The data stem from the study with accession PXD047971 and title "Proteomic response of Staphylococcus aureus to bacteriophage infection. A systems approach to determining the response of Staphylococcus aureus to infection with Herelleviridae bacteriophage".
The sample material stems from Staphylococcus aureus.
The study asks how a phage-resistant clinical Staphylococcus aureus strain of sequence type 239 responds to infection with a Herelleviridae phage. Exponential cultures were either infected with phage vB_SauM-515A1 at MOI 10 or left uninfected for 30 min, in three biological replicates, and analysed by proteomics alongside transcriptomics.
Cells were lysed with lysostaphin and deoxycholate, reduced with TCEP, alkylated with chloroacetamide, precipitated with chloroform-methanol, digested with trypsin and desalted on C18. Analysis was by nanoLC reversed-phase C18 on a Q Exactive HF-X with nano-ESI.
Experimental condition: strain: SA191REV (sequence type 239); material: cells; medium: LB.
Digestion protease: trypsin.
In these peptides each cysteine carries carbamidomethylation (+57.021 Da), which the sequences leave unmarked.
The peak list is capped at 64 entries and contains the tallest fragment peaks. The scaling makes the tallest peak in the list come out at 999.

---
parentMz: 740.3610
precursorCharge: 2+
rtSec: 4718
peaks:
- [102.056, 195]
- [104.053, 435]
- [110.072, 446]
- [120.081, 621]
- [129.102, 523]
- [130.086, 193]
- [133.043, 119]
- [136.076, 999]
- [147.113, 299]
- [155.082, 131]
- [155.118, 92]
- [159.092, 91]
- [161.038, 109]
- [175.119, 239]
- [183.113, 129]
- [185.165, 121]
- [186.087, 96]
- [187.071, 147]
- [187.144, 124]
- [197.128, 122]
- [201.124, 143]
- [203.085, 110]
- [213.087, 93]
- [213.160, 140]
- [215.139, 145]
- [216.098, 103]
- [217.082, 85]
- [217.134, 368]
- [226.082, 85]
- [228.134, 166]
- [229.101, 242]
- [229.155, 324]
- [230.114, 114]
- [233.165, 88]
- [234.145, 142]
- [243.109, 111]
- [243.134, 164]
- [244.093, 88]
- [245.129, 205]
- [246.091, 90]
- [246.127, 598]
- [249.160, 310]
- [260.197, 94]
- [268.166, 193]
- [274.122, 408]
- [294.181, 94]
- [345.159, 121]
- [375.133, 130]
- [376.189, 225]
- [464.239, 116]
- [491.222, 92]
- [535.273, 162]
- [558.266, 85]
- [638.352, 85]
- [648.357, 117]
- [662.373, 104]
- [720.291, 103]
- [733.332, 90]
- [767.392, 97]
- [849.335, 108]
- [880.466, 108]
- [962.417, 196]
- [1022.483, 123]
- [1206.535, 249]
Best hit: AAMALNMEIATESK
Reliability: confident
Other contenders: none close
PTMs: none
Formula: C61H106N16O22S2
Calculated monoisotopic mass: 1478.7109 Da
Intensity explained: 29%
Peak labels:
mz,ion
102.056,imm. E
104.053,imm. M
129.102,y1-H2O
130.086,y1-NH3
147.113,y1
234.145,y2
246.127,a3
274.122,b3
345.159,b4
375.133,internal NME
464.239,y4
535.273,y5
648.357,y6
1022.483,y9